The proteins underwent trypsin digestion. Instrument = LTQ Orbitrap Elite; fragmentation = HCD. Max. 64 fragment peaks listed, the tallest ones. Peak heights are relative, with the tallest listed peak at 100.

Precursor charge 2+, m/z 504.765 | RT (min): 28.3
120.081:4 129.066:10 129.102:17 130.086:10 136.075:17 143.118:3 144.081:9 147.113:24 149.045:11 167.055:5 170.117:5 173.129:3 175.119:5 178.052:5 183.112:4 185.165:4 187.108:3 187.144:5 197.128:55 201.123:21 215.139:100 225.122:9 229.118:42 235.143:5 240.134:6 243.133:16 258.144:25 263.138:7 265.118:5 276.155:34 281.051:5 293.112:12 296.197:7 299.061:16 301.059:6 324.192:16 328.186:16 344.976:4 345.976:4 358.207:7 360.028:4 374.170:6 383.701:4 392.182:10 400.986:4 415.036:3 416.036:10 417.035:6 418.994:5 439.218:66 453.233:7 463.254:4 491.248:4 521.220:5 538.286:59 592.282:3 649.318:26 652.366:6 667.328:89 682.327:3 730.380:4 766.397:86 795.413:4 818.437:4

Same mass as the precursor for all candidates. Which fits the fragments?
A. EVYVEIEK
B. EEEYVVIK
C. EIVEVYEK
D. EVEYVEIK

Answer: C

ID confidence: 0.99
Fragment assignments: 147.113 -> y1 | 276.155 -> y2 | 439.218 -> y3 | 538.286 -> y4 | 667.328 -> y5 | 766.397 -> y6 | 383.701 -> y6++ | 243.133 -> b2 | 129.102 -> y1-H2O | 130.086 -> y1-NH3 | 258.144 -> y2-H2O | 649.318 -> y5-H2O | 225.122 -> b2-H2O | 324.192 -> b3-H2O | 453.233 -> b4-H2O | 215.139 -> a2 | 201.123 -> VE-CO internal | 229.118 -> VE internal | 235.143 -> VY-CO internal | 263.138 -> VY internal | 265.118 -> YE-CO internal | 293.112 -> YE internal | 328.186 -> VEV internal | 374.170 -> EVY-H2O internal | 392.182 -> EVY internal | 491.248 -> VEVY internal | 521.220 -> EVYE internal | 136.075 -> Imm-Y